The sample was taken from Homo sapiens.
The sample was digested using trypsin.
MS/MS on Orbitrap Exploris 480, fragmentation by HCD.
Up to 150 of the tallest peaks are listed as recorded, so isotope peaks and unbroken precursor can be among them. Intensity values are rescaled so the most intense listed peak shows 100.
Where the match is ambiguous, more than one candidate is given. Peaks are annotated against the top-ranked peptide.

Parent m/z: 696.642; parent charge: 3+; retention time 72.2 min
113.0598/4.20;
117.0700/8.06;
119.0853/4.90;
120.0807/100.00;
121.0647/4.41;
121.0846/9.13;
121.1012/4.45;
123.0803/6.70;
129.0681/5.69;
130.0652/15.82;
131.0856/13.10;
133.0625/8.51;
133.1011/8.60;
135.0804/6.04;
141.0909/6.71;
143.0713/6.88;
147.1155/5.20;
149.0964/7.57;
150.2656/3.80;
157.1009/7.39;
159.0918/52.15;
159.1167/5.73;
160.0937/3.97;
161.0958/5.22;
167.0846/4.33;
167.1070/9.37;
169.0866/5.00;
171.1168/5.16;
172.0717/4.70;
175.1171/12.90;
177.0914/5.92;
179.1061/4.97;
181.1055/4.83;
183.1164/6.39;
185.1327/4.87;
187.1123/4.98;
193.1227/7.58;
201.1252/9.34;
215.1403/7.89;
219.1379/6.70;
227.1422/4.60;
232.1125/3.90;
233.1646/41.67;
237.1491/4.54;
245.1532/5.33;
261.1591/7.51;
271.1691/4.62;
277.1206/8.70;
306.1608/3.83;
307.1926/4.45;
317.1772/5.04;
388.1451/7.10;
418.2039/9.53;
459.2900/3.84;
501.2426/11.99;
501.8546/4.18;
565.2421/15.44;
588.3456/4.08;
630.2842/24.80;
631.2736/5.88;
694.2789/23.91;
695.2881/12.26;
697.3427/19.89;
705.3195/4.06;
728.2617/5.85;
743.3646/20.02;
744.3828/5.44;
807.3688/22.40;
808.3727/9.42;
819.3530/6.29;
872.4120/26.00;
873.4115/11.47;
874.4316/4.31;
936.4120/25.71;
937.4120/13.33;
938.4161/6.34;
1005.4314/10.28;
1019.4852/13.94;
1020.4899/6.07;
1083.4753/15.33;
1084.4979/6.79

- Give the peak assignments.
  175.1171 is y1 | 418.2039 is y3 | 565.2421 is y4 | 694.2789 is y5 | 807.3688 is y6 | 936.4120 is y7 | 1083.4753 is y8 | 261.1591 is b2 | 705.3195 is b7 | 819.3530 is b8 | 1005.4314 is b9 | 743.3646 is y6-CH4SO | 872.4120 is y7-CH4SO | 501.2426 is b5-H2O | 630.2842 is b6-H2O | 631.2736 is b6-NH3 | 233.1646 is a2 | 172.0717 is internal-GN | 388.1451 is internal-SGNE | 120.0807 is imm. F | 159.0918 is imm. W | 121.0846 is imm. F 13C | 160.0937 is imm. W 13C | 695.2881 is y5 13C | 808.3727 is y6 13C | 873.4115 is y7-CH4SO 13C | 937.4120 is y7 13C | 938.4161 is y7 13C2

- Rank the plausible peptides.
  FISGNEGNWFEIEM[Oxidation]NER
How sure: almost certain, 99%
Also possible: none

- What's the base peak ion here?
  m/z 120.0807 is identified as imm. F, representing the immonium ion of phenylalanine.

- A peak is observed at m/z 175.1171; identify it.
  m/z 175.1171 is y1: the last residue (R), charge 1+.